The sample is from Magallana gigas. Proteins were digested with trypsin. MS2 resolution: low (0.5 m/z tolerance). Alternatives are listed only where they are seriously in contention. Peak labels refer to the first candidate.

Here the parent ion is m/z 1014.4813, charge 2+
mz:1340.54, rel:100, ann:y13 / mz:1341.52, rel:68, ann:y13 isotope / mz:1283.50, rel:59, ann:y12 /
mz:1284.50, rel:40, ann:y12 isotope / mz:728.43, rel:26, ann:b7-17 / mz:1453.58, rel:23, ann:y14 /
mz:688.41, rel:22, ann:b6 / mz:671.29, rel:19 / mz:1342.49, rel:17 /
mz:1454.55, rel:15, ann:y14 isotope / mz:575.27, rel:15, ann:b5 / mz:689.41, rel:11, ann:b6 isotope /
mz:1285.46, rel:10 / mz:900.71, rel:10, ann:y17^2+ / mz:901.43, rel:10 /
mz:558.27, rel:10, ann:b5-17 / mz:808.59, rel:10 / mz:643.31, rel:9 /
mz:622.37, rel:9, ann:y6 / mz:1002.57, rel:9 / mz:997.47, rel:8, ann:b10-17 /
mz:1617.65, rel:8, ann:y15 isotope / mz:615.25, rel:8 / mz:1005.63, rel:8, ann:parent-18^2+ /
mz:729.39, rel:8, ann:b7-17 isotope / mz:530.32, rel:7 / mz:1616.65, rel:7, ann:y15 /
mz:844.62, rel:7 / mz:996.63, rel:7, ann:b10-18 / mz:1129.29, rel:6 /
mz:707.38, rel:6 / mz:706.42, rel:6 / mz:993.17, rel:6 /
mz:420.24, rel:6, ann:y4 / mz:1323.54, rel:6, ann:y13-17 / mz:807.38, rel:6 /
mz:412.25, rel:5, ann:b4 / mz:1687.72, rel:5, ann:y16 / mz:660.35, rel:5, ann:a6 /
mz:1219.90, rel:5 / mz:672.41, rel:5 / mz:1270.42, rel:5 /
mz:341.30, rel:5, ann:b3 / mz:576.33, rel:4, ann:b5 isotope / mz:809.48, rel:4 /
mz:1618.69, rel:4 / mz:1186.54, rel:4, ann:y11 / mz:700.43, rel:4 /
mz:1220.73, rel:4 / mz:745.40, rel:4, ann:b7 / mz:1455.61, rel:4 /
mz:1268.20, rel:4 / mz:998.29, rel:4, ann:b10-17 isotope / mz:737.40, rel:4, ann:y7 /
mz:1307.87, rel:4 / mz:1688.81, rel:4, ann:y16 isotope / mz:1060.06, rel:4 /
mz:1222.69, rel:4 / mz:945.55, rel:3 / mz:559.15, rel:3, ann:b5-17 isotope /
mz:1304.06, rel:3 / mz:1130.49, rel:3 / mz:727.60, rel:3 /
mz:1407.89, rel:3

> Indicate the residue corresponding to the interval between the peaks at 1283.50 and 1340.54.
gap=57.04; residue=glycine (G); residue mass=57.02

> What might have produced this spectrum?
- NLLAYIGPGDNYDAMSSAR (99%)

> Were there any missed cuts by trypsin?
None.